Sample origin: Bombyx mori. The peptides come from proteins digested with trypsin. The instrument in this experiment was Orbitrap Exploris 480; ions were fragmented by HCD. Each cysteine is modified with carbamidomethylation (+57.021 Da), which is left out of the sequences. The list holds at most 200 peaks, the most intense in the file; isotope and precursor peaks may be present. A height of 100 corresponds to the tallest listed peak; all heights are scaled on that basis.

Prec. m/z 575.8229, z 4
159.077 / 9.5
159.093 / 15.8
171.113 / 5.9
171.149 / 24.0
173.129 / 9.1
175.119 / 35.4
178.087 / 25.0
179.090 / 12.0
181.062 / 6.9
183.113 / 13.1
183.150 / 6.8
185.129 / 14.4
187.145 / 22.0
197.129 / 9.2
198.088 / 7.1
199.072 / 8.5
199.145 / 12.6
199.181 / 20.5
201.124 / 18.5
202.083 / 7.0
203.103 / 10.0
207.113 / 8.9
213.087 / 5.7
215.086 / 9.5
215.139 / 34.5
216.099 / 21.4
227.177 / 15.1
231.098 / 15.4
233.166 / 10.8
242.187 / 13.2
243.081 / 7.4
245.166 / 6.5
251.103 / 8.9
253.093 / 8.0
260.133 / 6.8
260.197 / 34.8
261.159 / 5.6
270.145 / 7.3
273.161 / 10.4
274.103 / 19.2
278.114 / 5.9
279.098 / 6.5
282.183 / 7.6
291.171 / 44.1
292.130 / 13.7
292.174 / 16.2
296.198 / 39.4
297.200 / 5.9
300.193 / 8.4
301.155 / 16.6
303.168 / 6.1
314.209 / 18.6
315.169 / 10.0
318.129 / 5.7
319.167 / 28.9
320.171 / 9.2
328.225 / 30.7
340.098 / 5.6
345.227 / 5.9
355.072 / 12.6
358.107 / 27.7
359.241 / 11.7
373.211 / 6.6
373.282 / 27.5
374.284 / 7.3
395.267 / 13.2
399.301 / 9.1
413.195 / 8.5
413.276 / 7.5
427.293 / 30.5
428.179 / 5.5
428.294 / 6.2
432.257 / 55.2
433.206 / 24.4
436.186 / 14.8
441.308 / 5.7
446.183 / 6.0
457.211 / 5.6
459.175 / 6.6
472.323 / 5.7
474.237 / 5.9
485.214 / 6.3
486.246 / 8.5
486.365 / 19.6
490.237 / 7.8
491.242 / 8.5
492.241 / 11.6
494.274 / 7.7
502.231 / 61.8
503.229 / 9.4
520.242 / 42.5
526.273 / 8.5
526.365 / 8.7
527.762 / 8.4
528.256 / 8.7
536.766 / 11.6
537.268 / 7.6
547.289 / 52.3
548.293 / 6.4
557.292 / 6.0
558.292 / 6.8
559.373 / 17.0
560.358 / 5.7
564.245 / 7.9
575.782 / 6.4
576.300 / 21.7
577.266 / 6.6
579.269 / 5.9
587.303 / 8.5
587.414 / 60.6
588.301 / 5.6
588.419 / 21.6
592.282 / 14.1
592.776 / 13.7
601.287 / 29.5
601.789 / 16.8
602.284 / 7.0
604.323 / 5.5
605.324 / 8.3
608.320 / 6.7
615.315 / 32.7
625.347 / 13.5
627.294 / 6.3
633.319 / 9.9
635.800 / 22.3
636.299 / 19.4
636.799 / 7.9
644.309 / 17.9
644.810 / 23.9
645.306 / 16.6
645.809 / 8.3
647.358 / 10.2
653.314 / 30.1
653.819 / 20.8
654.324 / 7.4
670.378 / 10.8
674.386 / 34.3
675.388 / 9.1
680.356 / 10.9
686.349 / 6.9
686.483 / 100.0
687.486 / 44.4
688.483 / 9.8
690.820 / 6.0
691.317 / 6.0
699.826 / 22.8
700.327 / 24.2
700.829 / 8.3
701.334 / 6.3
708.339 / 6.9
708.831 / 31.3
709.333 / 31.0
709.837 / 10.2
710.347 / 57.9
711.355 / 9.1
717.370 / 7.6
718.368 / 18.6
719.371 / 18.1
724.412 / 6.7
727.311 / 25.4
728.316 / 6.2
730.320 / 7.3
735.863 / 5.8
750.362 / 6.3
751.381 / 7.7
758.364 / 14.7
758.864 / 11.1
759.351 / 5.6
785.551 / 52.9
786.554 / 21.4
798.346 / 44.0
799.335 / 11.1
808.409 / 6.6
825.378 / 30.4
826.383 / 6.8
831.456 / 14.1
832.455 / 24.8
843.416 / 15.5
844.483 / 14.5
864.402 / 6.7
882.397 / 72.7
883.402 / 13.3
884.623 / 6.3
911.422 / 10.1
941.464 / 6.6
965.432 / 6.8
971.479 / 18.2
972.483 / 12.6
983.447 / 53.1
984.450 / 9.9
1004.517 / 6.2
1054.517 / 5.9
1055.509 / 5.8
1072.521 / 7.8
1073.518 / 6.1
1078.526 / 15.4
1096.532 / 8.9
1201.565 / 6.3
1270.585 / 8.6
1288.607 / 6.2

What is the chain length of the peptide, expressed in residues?
Its length is 19 residues.

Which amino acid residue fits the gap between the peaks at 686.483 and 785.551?
Gap: 99.068 | Match: valine (V) | Residue mass: 99.068

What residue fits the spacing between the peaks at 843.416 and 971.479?
For a gap of 128.063, the match is glutamine (Q), with residue mass 128.059.

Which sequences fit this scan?
IKHDWYQTESQVVVTILIK - confident

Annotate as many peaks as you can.
159.09 imm(W), 187.15 y3^2, 242.19 b2, 260.20 y2, 282.18 internal-VVT-H2O, 296.20 internal-VTI-H2O, 297.20 internal-VTI-H2O M+1, 300.19 internal-VVT, 314.21 internal-VTI, 315.17 internal-SQV, 318.13 internal-TES, 328.23 internal-TIL, 373.28 y3, 374.28 y3 M+1, 413.28 internal-VVTI, 427.29 internal-VTIL, 428.29 internal-VTIL M+1, 441.31 internal-TILI, 486.25 b7^2, 486.37 y4, 494.27 b4, 527.76 b8-H2O^2, 528.26 b8-NH3^2, 536.77 b8^2, 537.27 b8^2 M+1, 587.41 y5, 588.42 y5 M+1, 592.28 b9-H2O^2, 592.78 b9-NH3^2, 601.29 b9^2, 601.79 b9^2 M+1, 635.80 b10-H2O^2, 636.30 b10-H2O^2 M+1, 636.80 b10-H2O^2 M+2, 644.81 b10^2, 645.31 b10^2 M+1, 645.81 b10^2 M+2, 680.36 b5, 686.48 y6, 687.49 y6 M+1, 699.83 b11-H2O^2, 700.33 b11-H2O^2 M+1, 700.83 b11-H2O^2 M+2, 701.33 b11-H2O^2 M+3, 708.83 b11^2, 709.33 b11^2 M+1, 709.84 b11^2 M+2, 758.36 b12^2, 758.86 b12^2 M+1, 785.55 y7, 786.55 y7 M+1, 843.42 b6, 884.62 y8, 971.48 b7, 972.48 b7 M+1, 1054.52 b8-H2O, 1072.52 b8, 1073.52 b8 M+1, 1201.57 b9, 1270.59 b10-H2O, 1288.61 b10
Probably co-isolated: LALTAAEFLAYQCEK (3+, m/z 576.63): 185.13 b2, 436.19 y3, 564.25 y4, 670.38 b7, 727.31 y5, 798.35 y6